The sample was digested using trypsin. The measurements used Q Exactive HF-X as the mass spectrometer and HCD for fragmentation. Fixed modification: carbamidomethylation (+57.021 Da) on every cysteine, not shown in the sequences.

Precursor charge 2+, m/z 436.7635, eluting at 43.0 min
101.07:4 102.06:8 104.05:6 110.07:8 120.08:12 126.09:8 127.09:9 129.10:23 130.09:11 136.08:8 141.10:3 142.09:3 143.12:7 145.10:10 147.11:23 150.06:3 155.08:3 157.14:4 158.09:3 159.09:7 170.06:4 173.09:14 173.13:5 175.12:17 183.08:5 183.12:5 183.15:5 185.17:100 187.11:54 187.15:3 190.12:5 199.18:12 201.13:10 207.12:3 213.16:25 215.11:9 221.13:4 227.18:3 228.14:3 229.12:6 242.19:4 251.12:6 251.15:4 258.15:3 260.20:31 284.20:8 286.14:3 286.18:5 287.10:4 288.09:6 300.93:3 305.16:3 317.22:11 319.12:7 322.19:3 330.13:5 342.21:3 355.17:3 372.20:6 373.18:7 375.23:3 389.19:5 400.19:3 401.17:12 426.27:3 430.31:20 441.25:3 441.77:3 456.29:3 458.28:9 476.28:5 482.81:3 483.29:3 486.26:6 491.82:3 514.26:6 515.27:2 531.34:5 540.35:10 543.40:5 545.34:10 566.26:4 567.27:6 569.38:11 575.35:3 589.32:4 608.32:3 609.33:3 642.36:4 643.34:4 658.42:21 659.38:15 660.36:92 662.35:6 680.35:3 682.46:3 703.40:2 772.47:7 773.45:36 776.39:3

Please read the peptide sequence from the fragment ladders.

The precursor sits at m/z 436.7635 with charge 2+, so the neutral mass is 871.512 Da.

y ions in order from the C-terminus, measured from water plus a proton (19.018):
y1 147.11: +128.09 = K
y2 260.20: +113.09 = L/I
y4 430.31: +170.11 = a gap that fits A + V, or G + L/I (order open)
y5 545.34: +115.03 = D
y6 660.36: +115.02 = a mass that would fit D
y7 773.45: +113.09 = L/I
From: last y ion; to: whole peptide (MH+); difference: 99.07 = V

These steps get as far as VL<gap 115.02>D<gap 170.11>LK, leaving the gaps open. Mass does not tell L from I, so L stands for either.

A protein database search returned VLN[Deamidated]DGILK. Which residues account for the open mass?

115.02: N[Deamidated], 115.027 by calculation
170.11: GI, 170.106 by calculation
Its calculated mass is 871.501 Da, and the precursor gives 871.512.

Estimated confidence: confident, 99%
Fragment assignments:
147.11,y_1 +K
260.20,y_2 +L
430.31,y_4 +GI
545.34,y_5 +D
660.36,y_6 +N[Deamidated]
773.45,y_7 +L
213.16,b_2 +VL
129.10,y_1-H2O
130.09,y_1-NH3
242.19,y_2-H2O
642.36,y_6-H2O
643.34,y_6-NH3
185.17,a_2
286.14,DGI internal
288.09,N[Deamidated]DG internal
401.17,LN[Deamidated]DG internal